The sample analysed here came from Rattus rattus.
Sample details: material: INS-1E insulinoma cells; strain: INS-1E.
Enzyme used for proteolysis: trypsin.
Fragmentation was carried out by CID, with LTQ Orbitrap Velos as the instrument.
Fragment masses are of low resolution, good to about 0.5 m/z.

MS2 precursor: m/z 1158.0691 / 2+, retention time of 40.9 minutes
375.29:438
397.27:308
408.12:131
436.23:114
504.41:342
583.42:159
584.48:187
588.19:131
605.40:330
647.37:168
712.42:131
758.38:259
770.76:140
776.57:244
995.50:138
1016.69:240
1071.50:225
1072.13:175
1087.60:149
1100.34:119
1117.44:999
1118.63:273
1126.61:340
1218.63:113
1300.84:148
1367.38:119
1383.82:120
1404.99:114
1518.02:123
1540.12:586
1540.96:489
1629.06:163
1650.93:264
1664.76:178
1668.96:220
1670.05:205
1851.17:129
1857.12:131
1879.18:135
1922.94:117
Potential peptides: {"(+42.01)-M(+15.99)DRGEEPLSARPALETESLR": "probable, 90%"}
Calculated mass: 2314.1223 Da | Matched intensity: 47% | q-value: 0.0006 | Neutral mass: 2314.124 Da | Order not shown by the fragments: M1-E5, P7-R11, P12-E15, S18-R20
Peak identities:
- 375.29: y3
- 504.41: y4
- 605.40: y5
- 647.37: b5
- 758.38: b6-H2O
- 770.76: y14²⁺
- 776.57: b6
- 1126.61: b10-H2O
- 1300.84: b11
- 1540.12: y14
- 1540.96: y14 iso1
- 1650.93: y15-H2O
- 1668.96: y15
- 1670.05: y15 iso1
- 1922.94: b17-H2O